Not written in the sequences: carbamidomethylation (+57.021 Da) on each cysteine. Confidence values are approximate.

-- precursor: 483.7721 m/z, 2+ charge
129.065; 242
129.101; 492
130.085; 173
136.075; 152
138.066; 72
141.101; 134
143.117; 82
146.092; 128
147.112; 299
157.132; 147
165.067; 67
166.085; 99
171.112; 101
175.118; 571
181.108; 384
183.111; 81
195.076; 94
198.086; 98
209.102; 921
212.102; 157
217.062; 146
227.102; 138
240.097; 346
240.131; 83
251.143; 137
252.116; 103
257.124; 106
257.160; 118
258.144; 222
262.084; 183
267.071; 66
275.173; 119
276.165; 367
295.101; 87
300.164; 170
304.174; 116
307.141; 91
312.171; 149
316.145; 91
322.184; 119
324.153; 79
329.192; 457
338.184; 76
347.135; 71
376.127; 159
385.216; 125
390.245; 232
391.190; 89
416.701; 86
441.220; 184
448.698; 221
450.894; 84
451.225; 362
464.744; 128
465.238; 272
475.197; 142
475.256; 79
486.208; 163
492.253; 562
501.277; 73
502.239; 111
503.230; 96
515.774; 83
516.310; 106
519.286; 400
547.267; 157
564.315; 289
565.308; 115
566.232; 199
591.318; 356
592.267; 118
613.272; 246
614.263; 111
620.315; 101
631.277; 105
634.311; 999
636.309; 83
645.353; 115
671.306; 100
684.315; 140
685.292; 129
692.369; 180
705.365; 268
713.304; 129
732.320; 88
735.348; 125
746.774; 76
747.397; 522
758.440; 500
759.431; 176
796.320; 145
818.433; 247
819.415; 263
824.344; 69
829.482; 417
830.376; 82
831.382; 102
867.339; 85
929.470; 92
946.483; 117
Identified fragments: y1-H2O at 129.101; y1-NH3 at 130.085; y1 at 147.112; a2 at 181.108; b2 at 209.102; y2-H2O at 257.160; y2-NH3 at 258.144; y2 at 275.173; b3-H2O at 304.174; b3 at 322.184; y3-H2O at 385.216; b4 at 451.225; parent-NH3²⁺ at 475.256; y4 at 516.310; b5 at 564.315; y5 at 645.353; b6 at 692.369; y6 at 758.440; y7 at 829.482
Possible peptides: {"HALELQQK": "99%"}
Modifications: none
Formula: C42H71N13O13
Monoisotopic mass: 965.5294 Da
Precursor mass error: +0.2 ppm
Matched intensity: 27%
Backbone bonds with an ion: 7 of 7
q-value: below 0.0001
Source protein: Sex-determining protein fem-1 (fem-1, P17221)
Location: 371-378
Species: Caenorhabditis elegans
Measured neutral mass: 965.530 Da

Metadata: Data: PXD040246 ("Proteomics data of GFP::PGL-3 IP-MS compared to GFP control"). The specimen is from Caenorhabditis elegans. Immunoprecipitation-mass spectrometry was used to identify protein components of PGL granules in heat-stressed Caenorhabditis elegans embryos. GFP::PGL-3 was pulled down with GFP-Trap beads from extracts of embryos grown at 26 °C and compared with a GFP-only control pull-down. Digestion: trypsin. Tandem mass spectra were obtained on Orbitrap Exploris 480 by means of HCD fragmentation.